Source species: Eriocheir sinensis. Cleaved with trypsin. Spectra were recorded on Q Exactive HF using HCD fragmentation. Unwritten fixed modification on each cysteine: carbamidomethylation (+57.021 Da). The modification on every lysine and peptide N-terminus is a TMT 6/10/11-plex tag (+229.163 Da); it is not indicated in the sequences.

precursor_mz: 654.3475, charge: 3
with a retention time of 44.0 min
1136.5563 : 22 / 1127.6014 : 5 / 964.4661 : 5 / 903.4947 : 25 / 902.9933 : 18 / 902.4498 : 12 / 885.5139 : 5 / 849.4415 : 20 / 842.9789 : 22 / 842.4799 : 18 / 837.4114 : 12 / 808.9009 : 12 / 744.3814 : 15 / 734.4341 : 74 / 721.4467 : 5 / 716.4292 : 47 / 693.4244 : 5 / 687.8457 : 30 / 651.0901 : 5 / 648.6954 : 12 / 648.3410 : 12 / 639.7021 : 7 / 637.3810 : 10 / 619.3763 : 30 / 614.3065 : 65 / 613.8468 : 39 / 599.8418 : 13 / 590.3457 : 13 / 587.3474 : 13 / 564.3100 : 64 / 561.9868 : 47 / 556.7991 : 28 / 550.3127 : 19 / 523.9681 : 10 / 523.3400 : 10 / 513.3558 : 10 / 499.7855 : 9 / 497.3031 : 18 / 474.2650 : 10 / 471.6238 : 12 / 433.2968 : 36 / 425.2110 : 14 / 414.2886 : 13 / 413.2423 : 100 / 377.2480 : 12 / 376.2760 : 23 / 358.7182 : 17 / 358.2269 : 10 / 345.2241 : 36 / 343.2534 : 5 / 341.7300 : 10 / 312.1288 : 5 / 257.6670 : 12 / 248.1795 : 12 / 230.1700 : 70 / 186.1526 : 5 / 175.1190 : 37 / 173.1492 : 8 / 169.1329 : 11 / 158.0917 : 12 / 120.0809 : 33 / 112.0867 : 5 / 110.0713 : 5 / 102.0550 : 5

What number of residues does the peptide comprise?
Residues: 15.

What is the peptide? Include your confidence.
QRPVDTADDFIEGLR, 0.99

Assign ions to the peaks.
{"102.0550": "immonium E", "112.0867": "immonium R-NH3", "120.0809": "immonium F", "158.0917": "y1-NH3", "175.1190": "y1", "230.1700": "intact tag", "257.6670": "b2++", "345.2241": "y3", "358.2269": "b1", "413.2423": "b5++", "474.2650": "y4", "497.3031": "b2-NH3", "556.7991": "b8++", "587.3474": "y5", "614.3065": "b9++", "648.3410": "precursor-H2O+++", "687.8457": "b10++", "693.4244": "b4-NH3", "734.4341": "y6", "744.3814": "b11++", "808.9009": "b12++", "837.4114": "b13++", "849.4415": "y7", "964.4661": "y8", "1136.5563": "y10"}

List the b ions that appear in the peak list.
b1, b2, b5, b8, b9, b10, b11, b12 and b13.

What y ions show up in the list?
y1, y3, y4, y5, y6, y7, y8 and y10.